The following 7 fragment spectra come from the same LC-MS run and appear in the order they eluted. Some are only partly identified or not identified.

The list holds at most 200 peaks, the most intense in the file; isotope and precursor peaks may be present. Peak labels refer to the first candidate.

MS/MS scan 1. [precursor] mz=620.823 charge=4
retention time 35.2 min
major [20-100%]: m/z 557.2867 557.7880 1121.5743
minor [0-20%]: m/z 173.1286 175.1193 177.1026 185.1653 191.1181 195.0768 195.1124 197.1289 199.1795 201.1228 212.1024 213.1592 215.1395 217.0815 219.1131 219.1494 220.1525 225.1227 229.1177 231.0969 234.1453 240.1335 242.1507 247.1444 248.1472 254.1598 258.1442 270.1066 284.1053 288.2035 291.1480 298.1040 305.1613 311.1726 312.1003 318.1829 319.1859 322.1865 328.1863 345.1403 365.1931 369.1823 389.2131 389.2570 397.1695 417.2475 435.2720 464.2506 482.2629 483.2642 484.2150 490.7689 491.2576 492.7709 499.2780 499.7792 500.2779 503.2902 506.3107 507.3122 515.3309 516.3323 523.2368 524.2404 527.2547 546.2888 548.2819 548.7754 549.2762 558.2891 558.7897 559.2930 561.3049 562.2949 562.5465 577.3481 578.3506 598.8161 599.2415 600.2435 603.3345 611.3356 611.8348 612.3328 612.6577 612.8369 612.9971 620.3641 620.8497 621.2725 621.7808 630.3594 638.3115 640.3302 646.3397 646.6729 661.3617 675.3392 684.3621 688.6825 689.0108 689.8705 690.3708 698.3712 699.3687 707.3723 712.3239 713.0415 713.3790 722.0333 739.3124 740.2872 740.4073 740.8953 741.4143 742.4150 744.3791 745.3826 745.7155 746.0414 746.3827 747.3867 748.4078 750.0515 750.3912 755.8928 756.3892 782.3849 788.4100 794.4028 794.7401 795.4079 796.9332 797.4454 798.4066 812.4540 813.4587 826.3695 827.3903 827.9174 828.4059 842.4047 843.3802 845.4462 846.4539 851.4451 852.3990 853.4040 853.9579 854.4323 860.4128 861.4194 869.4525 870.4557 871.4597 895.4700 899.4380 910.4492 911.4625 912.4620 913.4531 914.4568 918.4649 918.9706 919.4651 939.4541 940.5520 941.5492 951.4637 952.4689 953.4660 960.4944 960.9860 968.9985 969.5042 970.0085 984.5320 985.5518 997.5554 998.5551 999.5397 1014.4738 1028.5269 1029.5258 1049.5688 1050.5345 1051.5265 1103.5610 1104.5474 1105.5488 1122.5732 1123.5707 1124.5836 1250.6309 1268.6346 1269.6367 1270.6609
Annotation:
- y1+, 175.1193
- y2+, 288.2035
- y3+, 417.2475
- y4+, 546.2888
- y5+, 675.3392
- y11++, 748.4078
- y11+++, 499.2780
- b2-H2O+, 225.1227
- b13-H2O++, 756.3892
- a2+, 215.1395
Candidates, best first: {"LEGLTDEINFLRQLYEEEIR": "uncertain, 60%", "another sequence or form": "uncertain, 40%"}
Precursor neutral mass: 2479.263 Da

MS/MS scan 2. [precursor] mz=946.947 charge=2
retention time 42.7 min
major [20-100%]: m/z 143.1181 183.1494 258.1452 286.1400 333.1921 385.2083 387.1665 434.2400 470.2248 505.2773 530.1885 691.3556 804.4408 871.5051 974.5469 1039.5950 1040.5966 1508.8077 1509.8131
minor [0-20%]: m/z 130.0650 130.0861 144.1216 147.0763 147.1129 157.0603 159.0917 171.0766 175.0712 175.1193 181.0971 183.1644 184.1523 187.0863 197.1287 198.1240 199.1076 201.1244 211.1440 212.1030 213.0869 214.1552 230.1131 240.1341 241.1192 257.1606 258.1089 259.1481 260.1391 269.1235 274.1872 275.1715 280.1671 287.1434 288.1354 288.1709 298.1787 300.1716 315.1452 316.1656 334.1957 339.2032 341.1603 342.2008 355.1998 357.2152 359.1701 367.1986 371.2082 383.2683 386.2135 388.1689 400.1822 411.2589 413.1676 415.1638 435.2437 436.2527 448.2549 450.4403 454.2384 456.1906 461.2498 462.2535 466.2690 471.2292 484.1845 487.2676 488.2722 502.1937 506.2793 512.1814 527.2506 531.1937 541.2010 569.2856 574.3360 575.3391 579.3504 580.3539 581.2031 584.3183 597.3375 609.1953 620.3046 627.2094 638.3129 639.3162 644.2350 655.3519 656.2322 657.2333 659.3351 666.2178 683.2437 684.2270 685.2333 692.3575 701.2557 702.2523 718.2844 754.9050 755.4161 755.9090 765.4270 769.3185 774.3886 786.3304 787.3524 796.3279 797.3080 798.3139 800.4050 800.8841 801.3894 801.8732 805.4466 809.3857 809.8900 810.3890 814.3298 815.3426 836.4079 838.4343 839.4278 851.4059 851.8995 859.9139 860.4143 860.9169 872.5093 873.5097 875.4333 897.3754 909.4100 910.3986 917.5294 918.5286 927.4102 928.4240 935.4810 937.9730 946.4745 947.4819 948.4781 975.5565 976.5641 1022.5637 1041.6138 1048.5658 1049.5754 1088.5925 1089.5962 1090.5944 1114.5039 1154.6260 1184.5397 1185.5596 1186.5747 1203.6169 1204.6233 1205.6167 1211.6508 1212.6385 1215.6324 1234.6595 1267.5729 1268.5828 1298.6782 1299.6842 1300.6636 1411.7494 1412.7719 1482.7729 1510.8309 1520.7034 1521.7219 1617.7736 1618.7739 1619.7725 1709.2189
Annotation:
- y1+, 147.1129
- y2+, 333.1921
- y3+, 434.2400
- y4+, 505.2773
- y5+, 691.3556
- y6+, 804.4408
- y7+, 917.5294
- y8+, 974.5469
- y9+, 1088.5925
- y10+, 1203.6169
- y14+, 1617.7736
- y14++, 809.3857
- y15++, 859.9139
- b2+, 175.0712
- y1-NH3+, 130.0861
- y2-NH3+, 316.1656
- y4-H2O+, 487.2676
- y15-NH3++, 851.4059
- b2-H2O+, 157.0603
- b3-H2O+, 258.1089
- a2+, 147.0763
- int(STP), 286.1400
- int(WAT-H2O), 341.1603
- int(WAT), 359.1701
- int(IWA), 371.2082
- int(DNGI), 400.1822
- int(PN(-17.03)GY), 415.1638
- int(PN(-17.03)GYD), 530.1885
- int(PN(-17.03)GYDN), 644.2350
- imm(W), 159.0917
- int(STP) M+1, 287.1434
- y2+ M+1, 334.1957
- y3+ M+1, 435.2437
- y4-H2O+ M+1, 488.2722
- y4+ M+1, 506.2793
- int(PN(-17.03)GYD) M+1, 531.1937
- y5+ M+1, 692.3575
- y6+ M+1, 805.4466
- y14++ M+1, 809.8900
- y14++ M+2, 810.3890
- y15++ M+1, 860.4143
- y15++ M+2, 860.9169
- y7+ M+1, 918.5286
- y8+ M+1, 975.5565
- y8+ M+2, 976.5641
- y9+ M+1, 1089.5962
- y9+ M+2, 1090.5944
- y10+ M+1, 1204.6233
- y10+ M+2, 1205.6167
- y14+ M+1, 1618.7739
- y14+ M+2, 1619.7725
Candidates, best first: {"SSTPN(-17.03)GYDNGIIWATWK": "favoured, 70%", "another sequence or form": "outside chance, 30%"}
Precursor neutral mass: 1891.879 Da

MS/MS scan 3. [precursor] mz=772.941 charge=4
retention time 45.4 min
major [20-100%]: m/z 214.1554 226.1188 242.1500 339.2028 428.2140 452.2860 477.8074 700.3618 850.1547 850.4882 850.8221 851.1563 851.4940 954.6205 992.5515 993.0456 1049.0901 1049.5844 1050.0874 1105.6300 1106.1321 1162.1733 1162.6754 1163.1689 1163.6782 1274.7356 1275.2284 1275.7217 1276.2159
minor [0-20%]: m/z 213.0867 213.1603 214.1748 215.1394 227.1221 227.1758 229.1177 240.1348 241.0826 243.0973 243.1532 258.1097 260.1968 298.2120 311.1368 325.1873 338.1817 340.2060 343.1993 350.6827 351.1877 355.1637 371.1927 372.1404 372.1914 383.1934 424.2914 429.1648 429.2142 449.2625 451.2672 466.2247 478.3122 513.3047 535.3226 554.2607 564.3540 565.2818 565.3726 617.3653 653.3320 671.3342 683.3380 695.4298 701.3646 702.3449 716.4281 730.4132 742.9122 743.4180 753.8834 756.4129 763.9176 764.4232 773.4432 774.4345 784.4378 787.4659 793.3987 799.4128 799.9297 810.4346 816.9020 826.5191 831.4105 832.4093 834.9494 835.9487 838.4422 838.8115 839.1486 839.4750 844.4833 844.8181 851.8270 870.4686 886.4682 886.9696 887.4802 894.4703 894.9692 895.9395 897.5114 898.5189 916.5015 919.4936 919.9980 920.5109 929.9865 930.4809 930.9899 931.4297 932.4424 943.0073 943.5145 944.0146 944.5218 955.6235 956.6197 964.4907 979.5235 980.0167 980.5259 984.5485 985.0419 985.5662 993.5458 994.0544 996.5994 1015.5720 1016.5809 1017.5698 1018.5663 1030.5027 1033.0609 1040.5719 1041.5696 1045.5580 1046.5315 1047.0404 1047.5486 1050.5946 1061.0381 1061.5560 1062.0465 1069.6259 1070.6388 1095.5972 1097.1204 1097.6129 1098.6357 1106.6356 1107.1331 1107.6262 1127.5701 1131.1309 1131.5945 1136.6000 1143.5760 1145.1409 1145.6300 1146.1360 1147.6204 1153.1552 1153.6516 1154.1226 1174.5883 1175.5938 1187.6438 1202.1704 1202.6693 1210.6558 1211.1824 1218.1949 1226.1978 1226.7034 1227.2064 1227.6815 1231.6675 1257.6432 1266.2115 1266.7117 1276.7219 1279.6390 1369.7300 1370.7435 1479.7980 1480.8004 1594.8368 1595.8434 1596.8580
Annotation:
- y2+, 260.1968
- y9+, 954.6205
- y9++, 477.8074
- y10+, 1069.6259
- y10++, 535.3226
- y14++, 742.9122
- y17++, 886.4682
- y18++, 943.0073
- y19++, 992.5515
- y20++, 1049.0901
- y21++, 1105.6300
- y22++, 1162.1733
- y23++, 1226.1978
- y24++, 1274.7356
- y24+++, 850.1547
- y28++++, 730.4132
- b2+, 242.1500
- b3+, 371.1927
- b4+, 428.2140
- y20-NH3++, 1040.5719
- y21-NH3++, 1097.1204
- y22-H2O++, 1153.1552
- y24-NH3++, 1266.2115
- a2+, 214.1554
- a3+, 343.1993
- int(AEG), 258.1097
- int(IPQ), 339.2028
- int(IPQL), 452.2860
- int(PQLLI), 565.3726
- b2+ M+1, 243.1532
- int(IPQ) M+1, 340.2060
- b4+ M+1, 429.2142
- y9++ M+1, 478.3122
- y14++ M+1, 743.4180
- y24+++ M+1, 850.4882
- y24+++ M+2, 850.8221
- y24+++ M+3, 851.1563
- y17++ M+1, 886.9696
- y18++ M+1, 943.5145
- y18++ M+2, 944.0146
- y18++ M+3, 944.5218
- y9+ M+1, 955.6235
- y9+ M+2, 956.6197
- y19++ M+1, 993.0456
- y19++ M+2, 993.5458
- y19++ M+3, 994.0544
- y20++ M+1, 1049.5844
- y20++ M+2, 1050.0874
- y20++ M+3, 1050.5946
- y21-NH3++ M+1, 1097.6129
- y21++ M+1, 1106.1321
- y21++ M+2, 1106.6356
- y21++ M+3, 1107.1331
- y22-H2O++ M+1, 1153.6516
- y22++ M+1, 1162.6754
- y22++ M+2, 1163.1689
- y22++ M+3, 1163.6782
- y23++ M+1, 1226.7034
- y23++ M+2, 1227.2064
- y24-NH3++ M+1, 1266.7117
- y24++ M+1, 1275.2284
- y24++ M+2, 1275.7217
- y24++ M+3, 1276.2159
Candidates, best first: {"(+57.02)-IAEGIPQLLIVLTADRSGDDVRGPSVVLK": "favoured, 70%", "another sequence or form": "outside chance, 30%"}
Precursor neutral mass: 3087.735 Da

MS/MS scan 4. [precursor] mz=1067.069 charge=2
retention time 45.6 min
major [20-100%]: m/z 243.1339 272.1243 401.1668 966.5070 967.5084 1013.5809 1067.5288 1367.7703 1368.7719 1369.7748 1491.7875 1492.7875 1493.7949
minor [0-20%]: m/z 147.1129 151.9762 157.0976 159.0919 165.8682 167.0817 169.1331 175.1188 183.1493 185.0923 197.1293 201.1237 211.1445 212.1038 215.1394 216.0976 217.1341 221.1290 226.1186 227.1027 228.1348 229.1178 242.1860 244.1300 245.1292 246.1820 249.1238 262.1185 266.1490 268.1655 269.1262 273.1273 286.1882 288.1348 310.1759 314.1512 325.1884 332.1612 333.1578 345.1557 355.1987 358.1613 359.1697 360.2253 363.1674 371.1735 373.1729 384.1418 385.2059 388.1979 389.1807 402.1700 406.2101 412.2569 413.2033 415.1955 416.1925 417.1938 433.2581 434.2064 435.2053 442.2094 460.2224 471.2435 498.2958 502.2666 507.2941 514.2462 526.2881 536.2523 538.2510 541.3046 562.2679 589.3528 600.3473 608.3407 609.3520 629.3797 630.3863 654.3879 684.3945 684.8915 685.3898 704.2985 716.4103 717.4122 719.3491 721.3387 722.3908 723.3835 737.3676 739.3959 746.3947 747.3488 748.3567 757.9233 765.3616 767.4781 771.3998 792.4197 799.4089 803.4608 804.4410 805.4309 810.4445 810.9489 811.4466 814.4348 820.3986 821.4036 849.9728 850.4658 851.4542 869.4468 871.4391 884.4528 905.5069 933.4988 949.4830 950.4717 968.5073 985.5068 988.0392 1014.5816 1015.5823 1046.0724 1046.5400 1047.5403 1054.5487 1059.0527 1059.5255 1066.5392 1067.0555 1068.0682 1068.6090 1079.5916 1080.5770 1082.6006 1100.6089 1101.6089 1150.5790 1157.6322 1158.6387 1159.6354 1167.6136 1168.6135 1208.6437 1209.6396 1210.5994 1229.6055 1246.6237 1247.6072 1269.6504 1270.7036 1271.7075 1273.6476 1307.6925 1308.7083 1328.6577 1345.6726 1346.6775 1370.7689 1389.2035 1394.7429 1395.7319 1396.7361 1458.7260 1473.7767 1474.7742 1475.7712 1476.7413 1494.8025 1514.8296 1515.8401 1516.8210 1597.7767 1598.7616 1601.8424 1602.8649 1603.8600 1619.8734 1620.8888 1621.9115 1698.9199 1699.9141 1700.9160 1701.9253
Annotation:
- y1+, 147.1129
- y2+, 246.1820
- y3+, 360.2253
- y4+, 507.2941
- y5+, 608.3407
- y6+, 722.3908
- y7+, 869.4468
- y8+, 966.5070
- y9+, 1079.5916
- y10+, 1208.6437
- y11+, 1307.6925
- y12+, 1394.7429
- y13+, 1491.7875
- y13++, 746.3947
- y14+, 1619.8734
- y14++, 810.4445
- y17++, 988.0392
- b2+, 272.1243
- b3+, 401.1668
- b4+, 514.2462
- b6+, 739.3959
- b9+, 1054.5487
- y8-NH3+, 949.4830
- y13-H2O+, 1473.7767
- y13-NH3+, 1474.7742
- b17-NH3++, 985.5068
- a2+, 244.1300
- a3+, 373.1729
- int(PS-CO), 157.0976
- int(PS-H2O), 167.0817
- int(LP-CO), 183.1493
- int(PS), 185.0923
- int(VE-CO), 201.1237
- int(LP), 211.1445
- int(IE-CO), 215.1394
- int(NT), 216.0976
- int(PF-CO), 217.1341
- int(TF-CO), 221.1290
- int(VE), 229.1178
- int(IK), 242.1860
- int(IE), 243.1339
- int(PF), 245.1292
- int(TF), 249.1238
- int(FN), 262.1185
- int(FNT-H2O), 345.1557
- int(PFN), 359.1697
- int(FNT), 363.1674
- int(KPSV), 412.2569
- int(PSVE), 413.2033
- int(PFNT), 460.2224
- int(PSVEL), 526.2881
- b2+ M+1, 273.1273
- b3+ M+1, 402.1700
- y14++ M+1, 810.9489
- y14++ M+2, 811.4466
- y8+ M+1, 967.5084
- y8+ M+2, 968.5073
- y10+ M+1, 1209.6396
- y13-NH3+ M+1, 1475.7712
- y13+ M+1, 1492.7875
- y13+ M+2, 1493.7949
- y13+ M+3, 1494.8025
- y14+ M+1, 1620.8888
Candidates, best first: {"(+43.01)-DIEIKPSVELPFNTFNVK": "probable, 85%", "another sequence or form": "outside chance, 15%"}
Modifications: carbamylation on the N-terminus; Formula: C98H153N23O30; Precursor neutral mass: 2132.123 Da

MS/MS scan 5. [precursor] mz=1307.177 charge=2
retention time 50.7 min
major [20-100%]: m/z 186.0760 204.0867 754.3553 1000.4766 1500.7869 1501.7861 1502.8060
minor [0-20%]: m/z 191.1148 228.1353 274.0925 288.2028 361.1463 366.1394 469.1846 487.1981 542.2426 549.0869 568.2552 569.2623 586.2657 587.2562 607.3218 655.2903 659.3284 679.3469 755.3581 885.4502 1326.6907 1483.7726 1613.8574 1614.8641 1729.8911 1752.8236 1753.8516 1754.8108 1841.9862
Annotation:
- y2+, 288.2028
- y5+, 679.3469
- y13+, 1500.7869
- y14+, 1613.8574
- y16+, 1841.9862
- b4+, 487.1981
- b5+, 586.2657
- b8+, 885.4502
- b9+, 1000.4766
- b4-H2O+, 469.1846
- b5-H2O+, 568.2552
- b6-H2O+, 655.2903
- b7-H2O+, 754.3553
- int(IN), 228.1353
- b5-H2O+ M+1, 569.2623
- b7-H2O+ M+1, 755.3581
- y13+ M+1, 1501.7861
- y14+ M+1, 1614.8641
Candidates, best first: {"(+57.02)-APC(+57.02)TVSVLDIPGPPINFVFEDIR": "uncertain, 40%", "another sequence or form": "uncertain, 60%"}
Precursor neutral mass: 2612.339 Da

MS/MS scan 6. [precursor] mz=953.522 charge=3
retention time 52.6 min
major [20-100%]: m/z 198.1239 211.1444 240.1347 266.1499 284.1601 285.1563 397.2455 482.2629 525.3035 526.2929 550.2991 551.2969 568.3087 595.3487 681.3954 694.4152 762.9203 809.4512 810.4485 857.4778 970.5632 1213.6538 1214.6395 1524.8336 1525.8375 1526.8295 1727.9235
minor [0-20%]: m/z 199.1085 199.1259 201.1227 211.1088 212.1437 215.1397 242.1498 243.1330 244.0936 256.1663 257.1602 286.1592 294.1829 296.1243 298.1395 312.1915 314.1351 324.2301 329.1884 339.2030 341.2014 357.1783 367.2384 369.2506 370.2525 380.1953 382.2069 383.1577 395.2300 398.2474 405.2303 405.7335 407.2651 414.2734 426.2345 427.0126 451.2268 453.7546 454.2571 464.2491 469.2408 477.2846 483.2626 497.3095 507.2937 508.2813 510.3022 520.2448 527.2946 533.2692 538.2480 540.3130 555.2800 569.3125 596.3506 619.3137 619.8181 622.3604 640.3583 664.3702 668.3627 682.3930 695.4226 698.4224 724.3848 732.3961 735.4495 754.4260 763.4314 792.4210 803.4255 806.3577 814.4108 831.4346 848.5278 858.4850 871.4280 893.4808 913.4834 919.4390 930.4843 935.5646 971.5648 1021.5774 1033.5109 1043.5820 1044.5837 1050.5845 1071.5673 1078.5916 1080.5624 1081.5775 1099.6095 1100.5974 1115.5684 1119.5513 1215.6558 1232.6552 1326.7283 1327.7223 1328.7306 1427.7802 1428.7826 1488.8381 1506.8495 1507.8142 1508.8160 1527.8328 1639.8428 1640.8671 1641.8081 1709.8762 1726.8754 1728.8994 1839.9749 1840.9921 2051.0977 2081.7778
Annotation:
- y2+, 294.1829
- y3+, 395.2300
- y4+, 482.2629
- y5+, 595.3487
- y6+, 694.4152
- y7+, 857.4778
- y8+, 970.5632
- y9+, 1099.6095
- y9++, 550.2991
- y10+, 1213.6538
- y11+, 1326.7283
- y12+, 1427.7802
- y13+, 1524.8336
- y13++, 762.9203
- y14+, 1639.8428
- y15+, 1726.8754
- y16+, 1839.9749
- b2+, 285.1563
- b3+, 382.2069
- b4+, 469.2408
- b5+, 568.3087
- b6+, 681.3954
- b7+, 809.4512
- y4-H2O+, 464.2491
- y6-NH3++, 339.2030
- y13-NH3+, 1507.8142
- y15-NH3+, 1709.8762
- b4-H2O+, 451.2268
- b6-NH3+, 664.3702
- b7-NH3+, 792.4210
- a2+, 257.1602
- a5+, 540.3130
- int(PT), 199.1085
- int(LS), 201.1227
- int(PI), 211.1444
- int(TL), 215.1397
- int(LQ), 242.1498
- int(EL), 243.1330
- int(NE), 244.0936
- int(PSV-H2O), 266.1499
- int(PSV), 284.1601
- int(DPT-H2O), 296.1243
- int(PTL), 312.1915
- int(DPT), 314.1351
- int(PIL), 324.2301
- int(LNE), 357.1783
- int(PSVL), 397.2455
- int(PTLN), 426.2345
- int(NELY), 520.2448
- int(PSVLQ), 525.3035
- int(PTLNE), 555.2800
- int(PSVLQP), 622.3604
- int(PTLNEL), 668.3627
- b2+ M+1, 286.1592
- int(PSVL) M+1, 398.2474
- y4+ M+1, 483.2626
- b5+ M+1, 569.3125
- y5+ M+1, 596.3506
- b6+ M+1, 682.3930
- y6+ M+1, 695.4226
- b7+ M+1, 810.4485
- y7+ M+1, 858.4850
- y8+ M+1, 971.5648
- y11+ M+1, 1327.7223
- y11+ M+2, 1328.7306
- y12+ M+1, 1428.7826
- y13-NH3+ M+1, 1508.8160
- y13+ M+1, 1525.8375
- y13+ M+2, 1526.8295
- y13+ M+3, 1527.8328
- y16+ M+1, 1840.9921
Candidates, best first: {"(+57.02)-LNPSVLQPILSDPTLNELYVISTFK": "favoured, 70%", "another sequence or form": "outside chance, 30%"}
Precursor neutral mass: 2857.544 Da

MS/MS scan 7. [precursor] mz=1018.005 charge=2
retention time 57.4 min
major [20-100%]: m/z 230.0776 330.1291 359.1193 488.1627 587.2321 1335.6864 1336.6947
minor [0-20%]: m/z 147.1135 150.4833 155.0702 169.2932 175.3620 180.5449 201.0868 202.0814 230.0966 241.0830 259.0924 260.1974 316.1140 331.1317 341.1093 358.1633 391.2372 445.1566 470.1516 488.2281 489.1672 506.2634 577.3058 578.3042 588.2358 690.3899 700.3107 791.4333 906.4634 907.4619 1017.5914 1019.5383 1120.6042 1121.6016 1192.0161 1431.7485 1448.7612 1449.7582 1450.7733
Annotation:
- y1+, 147.1135
- y2+, 260.1974
- y3+, 391.2372
- y4+, 506.2634
- y5+, 577.3058
- y6+, 690.3899
- y7+, 791.4333
- y8+, 906.4634
- y10+, 1120.6042
- y12+, 1335.6864
- y13+, 1448.7612
- b2+, 230.0776
- b3+, 359.1193
- b4+, 488.1627
- b5+, 587.2321
- b6+, 700.3107
- y13-NH3+, 1431.7485
- b3-H2O+, 341.1093
- b4-H2O+, 470.1516
- a2+, 202.0814
- int(AE), 201.0868
- int(EE-H2O), 241.0830
- int(EE), 259.0924
- int(AEE), 330.1291
- int(EEV), 358.1633
- int(AEE) M+1, 331.1317
- b4+ M+1, 489.1672
- y5+ M+1, 578.3042
- b5+ M+1, 588.2358
- y8+ M+1, 907.4619
- y10+ M+1, 1121.6016
- y12+ M+1, 1336.6947
- y13+ M+1, 1449.7582
- y13+ M+2, 1450.7733
Candidates, best first: {"(+43.01)-DAEEVISQTIDTIADMIK": "probable, 85%", "another sequence or form": "outside chance, 15%"}
Modifications: carbamylation on the N-terminus; Formula: C85H143N21O34S; Protein's organism: Sus scrofa; Precursor neutral mass: 2033.995 Da

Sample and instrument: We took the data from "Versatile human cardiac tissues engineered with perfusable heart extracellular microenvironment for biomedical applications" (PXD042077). Origin (species): Sus scrofa domesticus. Recorded for this sample: material: decellularized heart extracellular matrix hydrogel. The protease here was trypsin. For these measurements the instrument was Q Exactive HF and fragmentation was done by HCD.